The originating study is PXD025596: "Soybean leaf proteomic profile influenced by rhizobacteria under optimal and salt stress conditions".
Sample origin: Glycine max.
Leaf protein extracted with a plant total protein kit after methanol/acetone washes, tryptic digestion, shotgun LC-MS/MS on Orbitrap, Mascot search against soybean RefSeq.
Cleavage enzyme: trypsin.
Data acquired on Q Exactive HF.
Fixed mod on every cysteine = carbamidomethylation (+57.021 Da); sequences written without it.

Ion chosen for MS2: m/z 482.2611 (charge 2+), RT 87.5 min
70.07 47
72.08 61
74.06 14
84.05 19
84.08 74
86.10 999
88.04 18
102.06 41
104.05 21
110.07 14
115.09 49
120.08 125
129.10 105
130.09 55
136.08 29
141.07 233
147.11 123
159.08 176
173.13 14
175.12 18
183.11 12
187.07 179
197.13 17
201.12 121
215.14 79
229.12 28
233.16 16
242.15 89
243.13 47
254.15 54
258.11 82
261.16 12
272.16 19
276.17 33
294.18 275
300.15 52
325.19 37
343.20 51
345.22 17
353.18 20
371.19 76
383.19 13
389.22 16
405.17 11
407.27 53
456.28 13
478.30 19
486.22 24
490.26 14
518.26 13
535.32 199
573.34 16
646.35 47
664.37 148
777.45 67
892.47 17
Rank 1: ADLEGAIFK 0.99
Modifications: none; Molecular formula: C44H70N10O14; Theoretical neutral mass: 962.5073 Da; Precursor error: +0.4 ppm; Intensity explained: 81%; Cleavages seen: 8 of 8
Peak annotations:
| m/z | ion |
|---|---|
| 84.05 | imm. E-H2O |
| 84.08 | imm. K-NH3 |
| 86.10 | imm. L/I |
| 88.04 | imm. D |
| 102.06 | imm. E |
| 120.08 | imm. F |
| 129.10 | y_1-H2O+ |
| 130.09 | y_1-NH3+ |
| 147.11 | y_1+ |
| 159.08 | a_2+ |
| 187.07 | b_2+ |
| 201.12 | internal-DL-CO |
| 215.14 | internal-LE-CO |
| 229.12 | internal-DL |
| 233.16 | internal-IF-CO |
| 242.15 | internal-GAI |
| 243.13 | internal-LE |
| 258.11 | internal-EGA |
| 261.16 | internal-IF |
| 272.16 | a_3+ |
| 276.17 | y_2-H2O+ |
| 294.18 | y_2+ |
| 300.15 | b_3+ |
| 371.19 | internal-LEGA |
| 389.22 | internal-GAIF |
| 407.27 | y_3+ |
| 478.30 | y_4+ |
| 486.22 | b_5+ |
| 535.32 | y_5+ |
| 646.35 | y_6-H2O+ |
| 664.37 | y_6+ |
| 777.45 | y_7+ |
| 892.47 | y_8+ |